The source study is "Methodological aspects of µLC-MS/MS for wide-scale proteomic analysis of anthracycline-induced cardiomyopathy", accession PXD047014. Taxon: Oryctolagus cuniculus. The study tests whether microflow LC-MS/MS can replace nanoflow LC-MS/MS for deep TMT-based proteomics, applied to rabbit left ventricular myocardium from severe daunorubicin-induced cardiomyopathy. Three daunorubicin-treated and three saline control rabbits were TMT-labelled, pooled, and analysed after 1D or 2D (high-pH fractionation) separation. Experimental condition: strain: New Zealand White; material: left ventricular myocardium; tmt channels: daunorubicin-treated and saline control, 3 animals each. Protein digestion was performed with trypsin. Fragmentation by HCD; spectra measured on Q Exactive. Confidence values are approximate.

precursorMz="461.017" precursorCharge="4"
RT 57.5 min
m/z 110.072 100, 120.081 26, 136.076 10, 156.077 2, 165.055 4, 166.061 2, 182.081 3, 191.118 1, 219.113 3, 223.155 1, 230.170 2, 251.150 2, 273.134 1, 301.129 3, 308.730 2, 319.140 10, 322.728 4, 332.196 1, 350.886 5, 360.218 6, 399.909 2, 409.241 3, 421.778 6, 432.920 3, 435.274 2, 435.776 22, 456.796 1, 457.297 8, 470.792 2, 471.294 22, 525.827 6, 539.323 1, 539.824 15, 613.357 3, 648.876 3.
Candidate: (tmt)-GK(tmt)PEAHFALIHY
Confidence in the match: very high
Competing matches: nothing close
Molecular formula: C82[13C]8H135N19[15N]2O20 | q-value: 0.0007 | Order not shown by the fragments: G1-K2, P3-E4
Explained peaks: immonium H (110.072), immonium F (120.081), immonium Y (136.076), y1 (182.081), internal FA-CO (191.118), internal FA (219.113), internal IH-CO (223.155), intact tag (230.170), internal IH (251.150), y2-H2O (301.129), y2 (319.140), b2++ (322.728), internal FAL (332.196), b6+++ (360.218), b7+++ (409.241), b8+++ (432.920), internal ALIH (435.274), b4++ (435.776), b5++ (471.294), b6++ (539.824), b7++ (613.357), b8++ (648.876)